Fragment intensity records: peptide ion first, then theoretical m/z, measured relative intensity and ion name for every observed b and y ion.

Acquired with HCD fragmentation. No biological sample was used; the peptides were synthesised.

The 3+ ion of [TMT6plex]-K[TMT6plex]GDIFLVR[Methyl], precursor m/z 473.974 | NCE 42
380.242=100 (b3²⁺)
189.135=58 (y1)
510.318=39 (b5²⁺)
436.784=29 (b4²⁺)
661.440=20 (y5)
566.860=9 (b6²⁺)
548.355=8 (y4)
833.488=7 (y7)
759.477=6 (b3)
401.287=5 (y3)
288.203=4 (y2)
872.561=3 (b4)
1019.629=3 (b5)
776.466=2 (y6)
294.218=1 (b1²⁺)
616.394=1 (b7²⁺)

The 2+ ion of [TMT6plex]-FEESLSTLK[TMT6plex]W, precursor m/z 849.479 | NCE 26
747.434=100 (b9²⁺)
863.519=20 (y5)
635.324=17 (b3)
1063.635=17 (y7)
506.281=15 (b2)
562.355=15 (y2)
835.440=15 (b5)
1321.720=14 (y9)
1192.677=13 (y8)
377.239=11 (b1)
722.356=10 (b4)
776.487=9 (y4)
1136.604=9 (b8)
922.472=8 (b6)
976.603=8 (y6)
675.439=7 (y3)
1023.520=5 (b7)

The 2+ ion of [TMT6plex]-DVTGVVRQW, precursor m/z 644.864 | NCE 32
701.403=100 (b5)
478.790=75 (b7²⁺)
345.197=50 (b1)
602.335=50 (b4)
800.472=50 (b6)
845.463=50 (y7)
944.531=50 (y8)
542.819=25 (b8²⁺)

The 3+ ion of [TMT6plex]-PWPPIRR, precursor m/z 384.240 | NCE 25
513.302=100 (b2)
541.357=47 (y4)
175.119=42 (y1)
319.708=35 (y5²⁺)
488.800=21 (b6²⁺)
638.410=16 (y5)
444.304=7 (y3)
271.182=4 (y4²⁺)
331.220=4 (y2)
412.748=3 (y6²⁺)
820.492=3 (b5)
327.223=2 (b1)
824.489=2 (y6)

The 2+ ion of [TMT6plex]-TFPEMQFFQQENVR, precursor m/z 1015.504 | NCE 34
478.286=100 (b2)
331.218=90 (b1)
1552.721=71 (y12)
704.382=31 (b4)
175.119=27 (y1)
963.481=27 (b6)
1067.527=23 (y8)
388.230=22 (y3)
1326.626=22 (y10)
920.458=18 (y7)
1195.585=17 (y9)
1110.549=16 (b7)
1699.790=16 (y13)
835.422=15 (b5)
773.390=14 (y6)
1257.618=13 (b8)
645.331=11 (y5)
850.398=9 (y13²⁺)
1385.676=9 (b9)
517.273=8 (y4)
776.864=6 (y12²⁺)
1455.669=6 (y11)
274.187=5 (y2)

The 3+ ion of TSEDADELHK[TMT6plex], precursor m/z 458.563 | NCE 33
513.335=100 (y2)
376.276=90 (y1)
257.171=49 (y2²⁺)
528.780=43 (y7²⁺)
471.266=37 (y6²⁺)
189.087=34 (b2)
636.817=24 (y9²⁺)
626.419=22 (y3)
313.713=16 (y3²⁺)
593.301=15 (y8²⁺)
435.748=7 (y5²⁺)
755.461=6 (y4)
870.488=5 (y5)